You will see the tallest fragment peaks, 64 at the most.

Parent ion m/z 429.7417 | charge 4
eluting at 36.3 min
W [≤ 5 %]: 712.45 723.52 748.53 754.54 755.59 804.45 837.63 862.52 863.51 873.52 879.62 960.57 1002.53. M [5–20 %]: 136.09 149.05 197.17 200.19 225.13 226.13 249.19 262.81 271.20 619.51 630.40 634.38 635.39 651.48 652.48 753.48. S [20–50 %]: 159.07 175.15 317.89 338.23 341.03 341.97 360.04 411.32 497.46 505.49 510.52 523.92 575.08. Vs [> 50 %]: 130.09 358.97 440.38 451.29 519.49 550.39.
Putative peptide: RNPRQINWTVLYR, probability 0.99
Modifications: none
Formula: C77H122N26O19
Monoisotopic mass: 1714.9380 Da
Precursor error: -0.2 ppm
Intensity explained: 41%
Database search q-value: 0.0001
Protein: Large ribosomal subunit protein eL24 (RPL24, P83731)
Species: Homo sapiens
Precursor neutral mass: 1714.938 Da
Order not shown by the fragments: R1-N2, P3-R4, Q5-N7
Explained peaks: Imm-Y 136.09, Imm-W 159.07, y1 175.15, y3++ 226.13, b4++ 262.81, b2 271.20, y2 338.23, b7++ 440.38, y3 451.29, y4 550.39, b9-H2O++ 575.08, b5-H2O or y5-NH3 634.38, y5 651.48, y11++ 723.52, b6-NH3 748.53, y6 837.63, b7-NH3 862.52, b7-NH3 isotope 863.51, b7 879.62

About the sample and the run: Species sampled: Homo sapiens. Conditions of this sample: strain: HEK293T; material: cells; extract: GFP-Trap immunoprecipitate, on-bead tryptic digest. Enzyme used for proteolysis: trypsin. The instrument was Orbitrap Fusion, and the fragmentation method was HCD. Fragment tolerance: 0.5 m/z.